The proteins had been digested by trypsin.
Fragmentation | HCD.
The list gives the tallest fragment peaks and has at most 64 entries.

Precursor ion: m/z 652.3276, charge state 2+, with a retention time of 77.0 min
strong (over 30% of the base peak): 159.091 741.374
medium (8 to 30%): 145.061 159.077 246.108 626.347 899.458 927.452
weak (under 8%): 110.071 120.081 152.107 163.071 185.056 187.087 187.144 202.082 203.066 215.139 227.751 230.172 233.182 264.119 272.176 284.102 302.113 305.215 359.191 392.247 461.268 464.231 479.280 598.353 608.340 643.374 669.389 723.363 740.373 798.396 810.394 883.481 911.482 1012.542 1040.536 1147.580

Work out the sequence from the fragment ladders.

The neutral mass calculated from the precursor m/z 652.3276 and charge 2+ is 1302.641 Da.

b series read N-terminus first; origin at a proton (1.007):
b1 392.247: +391.240 = S with the terminal +304.21
b2 479.280: +87.033 = S
b3 626.347: +147.067 = F
b4 741.374: +115.027 = D
b5 927.452: +186.078 = W
b6 1040.536: +113.084 = L/I
Taking water and the last b ion from MH+ leaves 245.10 = a gap that may be M + N (this step gives no order)

The steps fix (+304.21)-SSFDWL<gap 245.10>, where a mass stands for residues that they leave open. Any L could be I.

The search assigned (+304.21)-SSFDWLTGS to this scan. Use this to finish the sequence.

TGS accounts for the 245.10 gap (calc. 245.101).
Whole peptide: calculated 1302.642 Da, measured 1302.641.

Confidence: 0.99
Peaks accounted for:
120.08 F immonium
145.06 y2-H2O
159.08 int(TG)
159.09 W immonium
163.07 y2
187.14 int(LT-CO)
215.14 int(LT)
246.11 y3-H2O
264.12 y3
302.11 int(DW)
305.22 whole tag
359.19 y4-H2O
392.25 b1
461.27 b2-H2O
479.28 b2
598.35 a3
608.34 b3-H2O
626.35 b3
723.36 b4-H2O
741.37 b4
899.46 a5
927.45 b5
1012.54 a6
1040.54 b6